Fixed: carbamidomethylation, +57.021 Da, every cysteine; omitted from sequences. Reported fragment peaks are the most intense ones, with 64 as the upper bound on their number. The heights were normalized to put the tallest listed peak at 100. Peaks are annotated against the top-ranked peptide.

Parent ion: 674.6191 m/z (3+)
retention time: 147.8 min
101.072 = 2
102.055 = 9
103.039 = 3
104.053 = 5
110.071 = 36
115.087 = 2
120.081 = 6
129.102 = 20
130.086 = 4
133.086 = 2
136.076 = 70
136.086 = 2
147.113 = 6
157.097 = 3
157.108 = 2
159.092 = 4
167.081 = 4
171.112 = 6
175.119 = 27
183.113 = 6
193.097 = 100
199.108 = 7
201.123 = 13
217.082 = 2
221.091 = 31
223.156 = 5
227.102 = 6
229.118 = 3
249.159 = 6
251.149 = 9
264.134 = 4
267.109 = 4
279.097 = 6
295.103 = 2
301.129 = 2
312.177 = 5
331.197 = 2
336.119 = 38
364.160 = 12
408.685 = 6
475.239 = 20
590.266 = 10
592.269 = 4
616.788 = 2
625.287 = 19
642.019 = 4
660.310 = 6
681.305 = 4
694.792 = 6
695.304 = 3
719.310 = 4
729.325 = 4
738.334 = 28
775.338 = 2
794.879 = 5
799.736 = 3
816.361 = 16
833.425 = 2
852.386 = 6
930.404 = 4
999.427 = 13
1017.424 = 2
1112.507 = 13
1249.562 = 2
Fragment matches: y1 +R = 175.119; y2 +H = 312.177; y3 +Y = 475.239; y4 +D = 590.266; y5 +E = 719.310; y6 +P = 816.361; y6++ = 408.685; y7 +N = 930.404; b2 +GY = 221.091; b3 +D = 336.119; y1-H2O = 157.108; y8-H3PO4 = 999.427; y9-H3PO4 = 1112.507; y10-H3PO4 = 1249.562; y10-H3PO4++ = 625.287; y12-H3PO4++ = 738.334; y13-H3PO4++ = 794.879; y14-H3PO4++ = 852.386; a2 = 193.097; int PE-CO = 199.108; int DL-CO = 201.123; int HI-CO = 223.156; int PE = 227.102; int DL = 229.118; int HI = 251.149; int EH = 267.109; int YD = 279.097; int YH = 301.129; int PEH = 364.160; immonium E = 102.055; immonium H = 110.071; immonium Y = 136.076
Likeliest peptide: GYDLPEHIS[Phospho]NPEDYHR [99%]
PTMs: phosphorylation on S9
Intensity explained: 80%
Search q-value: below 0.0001
Protein match: Interferon regulatory factor 4 (IRF4, Q15306)
Residues: 427-442
Protein's organism: Homo sapiens
Observed mass: 2020.835 Da
Residues whose order the peaks leave open: G1-Y2, L4-S9

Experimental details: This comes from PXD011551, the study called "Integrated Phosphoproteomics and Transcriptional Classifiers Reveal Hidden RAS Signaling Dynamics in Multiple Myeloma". This sample is of Homo sapiens origin. Recorded for this sample: health: multiple myeloma; strain: AMO-1; extract: phosphopeptide enrichment (Fe3+-IMAC). Digestion: trypsin. The peptide ions were fragmented by HCD; the mass spectrometer was Q Exactive Plus.